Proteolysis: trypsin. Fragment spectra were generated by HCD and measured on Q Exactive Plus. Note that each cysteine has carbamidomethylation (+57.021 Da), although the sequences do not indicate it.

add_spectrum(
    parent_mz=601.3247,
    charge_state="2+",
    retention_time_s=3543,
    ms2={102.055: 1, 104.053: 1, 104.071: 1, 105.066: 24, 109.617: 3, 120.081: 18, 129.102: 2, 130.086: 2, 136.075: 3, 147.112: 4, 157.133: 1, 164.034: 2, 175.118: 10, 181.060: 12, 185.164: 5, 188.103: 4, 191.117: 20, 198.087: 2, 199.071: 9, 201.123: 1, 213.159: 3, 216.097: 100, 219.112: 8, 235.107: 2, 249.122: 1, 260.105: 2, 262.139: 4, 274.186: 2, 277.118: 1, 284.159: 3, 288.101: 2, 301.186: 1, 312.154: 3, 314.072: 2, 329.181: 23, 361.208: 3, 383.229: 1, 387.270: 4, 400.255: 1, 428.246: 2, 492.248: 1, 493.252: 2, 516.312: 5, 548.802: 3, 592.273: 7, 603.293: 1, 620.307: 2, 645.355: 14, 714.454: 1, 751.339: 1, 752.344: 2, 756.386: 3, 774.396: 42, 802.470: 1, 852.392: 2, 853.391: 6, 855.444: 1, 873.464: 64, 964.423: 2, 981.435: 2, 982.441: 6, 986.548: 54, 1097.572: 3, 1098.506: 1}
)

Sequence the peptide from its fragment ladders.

Converting the precursor at m/z 601.3247 (2+) to neutral mass gives 1200.635 Da.

y ions in order from the C-terminus, measured from water plus a proton (19.018):
y1 175.118: +156.100 = R
y2 274.186: +99.068 = V
y3 387.270: +113.084 = L/I
y4 516.312: +129.042 = E
y5 645.355: +129.043 = E
y6 774.396: +129.041 = E
y7 873.464: +99.068 = V
y8 986.548: +113.084 = L/I
MH+ exceeds the last y ion by 215.09, corresponding to tentatively N + T, or Q + S, order unknown

b-ion series, N-terminus onward, starting at 1.007 (a proton):
b2 216.097: +215.090 = tentatively N + T, or Q + S, order unknown
b3 329.181: +113.084 = L/I
b4 428.246: +99.065 = V

These singly charged ions give only part of the sequence: [gap 215.090]LVEEELVR. Read L as L or I.

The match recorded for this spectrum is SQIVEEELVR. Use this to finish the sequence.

215.090: SQ, 215.091 by calculation
Its calculated mass is 1200.635 Da, and the precursor gives 1200.635.

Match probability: 99%
Labelled peaks: {"E immonium": 102.055, "y1": 175.118, "int. IV-CO": 185.164, "a2": 188.103, "b2-H2O": 198.087, "b2-NH3": 199.071, "int. IV": 213.159, "b2": 216.097, "y2": 274.186, "a3": 301.186, "b3-NH3": 312.154, "b3": 329.181, "y3": 387.270, "a4": 400.255, "b4": 428.246, "y4": 516.312, "y9-H2O++": 548.802, "y5": 645.355, "y6-H2O": 756.386, "y6": 774.396, "y7": 873.464, "y8": 986.548, "y9-NH3": 1097.572}